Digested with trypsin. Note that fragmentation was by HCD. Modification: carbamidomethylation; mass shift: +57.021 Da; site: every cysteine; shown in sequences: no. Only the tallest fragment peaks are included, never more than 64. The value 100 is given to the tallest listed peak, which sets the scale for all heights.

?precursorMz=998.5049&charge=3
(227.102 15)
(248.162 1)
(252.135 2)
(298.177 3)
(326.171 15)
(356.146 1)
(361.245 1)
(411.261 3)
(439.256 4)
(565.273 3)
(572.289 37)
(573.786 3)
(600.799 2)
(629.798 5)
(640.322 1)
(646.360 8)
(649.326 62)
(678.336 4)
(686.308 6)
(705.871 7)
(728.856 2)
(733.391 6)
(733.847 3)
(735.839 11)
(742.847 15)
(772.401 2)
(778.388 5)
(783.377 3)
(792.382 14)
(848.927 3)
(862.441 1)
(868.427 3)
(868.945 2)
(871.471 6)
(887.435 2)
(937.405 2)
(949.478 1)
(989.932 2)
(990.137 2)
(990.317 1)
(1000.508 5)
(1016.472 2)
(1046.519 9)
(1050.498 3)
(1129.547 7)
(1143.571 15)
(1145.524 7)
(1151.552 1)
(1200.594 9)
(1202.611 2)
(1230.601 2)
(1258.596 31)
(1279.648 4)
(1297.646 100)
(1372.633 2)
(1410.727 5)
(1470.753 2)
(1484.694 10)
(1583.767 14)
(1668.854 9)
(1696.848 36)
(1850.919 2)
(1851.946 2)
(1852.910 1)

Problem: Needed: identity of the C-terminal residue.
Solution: K (lysine).

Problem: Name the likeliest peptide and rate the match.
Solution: IPRFEEVEEEPEVIPGPPSESPGMLTK
Probability: 0.99

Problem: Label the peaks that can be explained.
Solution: EP internal (227.102); y2 (248.162); PGP internal (252.135); PEV internal (326.171); EEP internal (356.146); y3 (361.245); PEVI internal (439.256); b9^2 (565.273); y11^2 (572.289); y12^2 (600.799); b10^2 (629.798); y13-18^2 (640.322); y6 (646.360); y13^2 (649.326); b11^2 (678.336); y14^2 (705.871); y7 (733.391); b12-18^2 (733.847); b12^2 (742.847); b6 (772.401); b13-18^2 (783.377); b13^2 (792.382); b14^2 (848.927); y8 (862.441); b7 (871.471); y9 (949.478); b8 (1000.508); y10 (1046.519); b9 (1129.547); y11 (1143.571); y12 (1200.594); a10 (1230.601); b10 (1258.596); y13-18 (1279.648); y13 (1297.646); y14 (1410.727); b12 (1484.694); b13 (1583.767); a14 (1668.854); b14 (1696.848); b16 (1850.919)

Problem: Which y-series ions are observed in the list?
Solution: y2, y3, y6, y7, y8, y9, y10, y11, y12, y13 and y14.